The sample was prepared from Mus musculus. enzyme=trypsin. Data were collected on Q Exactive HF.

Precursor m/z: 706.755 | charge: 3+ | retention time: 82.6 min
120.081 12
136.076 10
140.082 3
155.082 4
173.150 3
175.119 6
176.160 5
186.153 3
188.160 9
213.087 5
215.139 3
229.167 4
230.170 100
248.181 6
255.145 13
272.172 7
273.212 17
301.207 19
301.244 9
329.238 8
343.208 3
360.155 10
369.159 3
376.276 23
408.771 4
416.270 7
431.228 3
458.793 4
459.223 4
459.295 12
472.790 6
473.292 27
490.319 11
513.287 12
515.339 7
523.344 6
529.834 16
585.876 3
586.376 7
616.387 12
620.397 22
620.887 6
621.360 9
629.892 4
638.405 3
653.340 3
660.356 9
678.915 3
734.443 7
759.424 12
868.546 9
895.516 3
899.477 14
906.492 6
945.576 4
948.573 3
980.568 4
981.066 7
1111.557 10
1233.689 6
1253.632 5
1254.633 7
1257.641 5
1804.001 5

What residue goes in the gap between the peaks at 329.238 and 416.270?
They sit 87.032 apart, and that matches serine (S) (residue mass 87.032).

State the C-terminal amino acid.
Lysine [K].

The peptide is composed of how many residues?
15 residues in total.

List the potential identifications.
(tmt)-VSVTIRPGMTLLMNK(tmt)
How sure: 0.99

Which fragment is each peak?
y1 +K(tmt) = 376.276, y2 +N = 490.319, y3 +M = 621.360, y4 +L = 734.443, y6 +TL = 948.573, y9 +PGM = 1233.689, y14++ = 895.516, b1 +(tmt)-V = 329.238, b2 +S = 416.270, b3 +V = 515.339, b4 +T = 616.387, y2-NH3 = 473.292, b6-NH3 = 868.546, a1 = 301.244, intact tag = 230.170

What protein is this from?
D-dopachrome decarboxylase (Ddt, O35215), residues 38 to 52; number of other genes with the same peptide: 1.

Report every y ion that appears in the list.
y1, y2, y3, y4, y6, y9 and y14.

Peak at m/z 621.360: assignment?
Peak at m/z 621.360, assigned y3: the last 3 residues (MNK), charge 1+.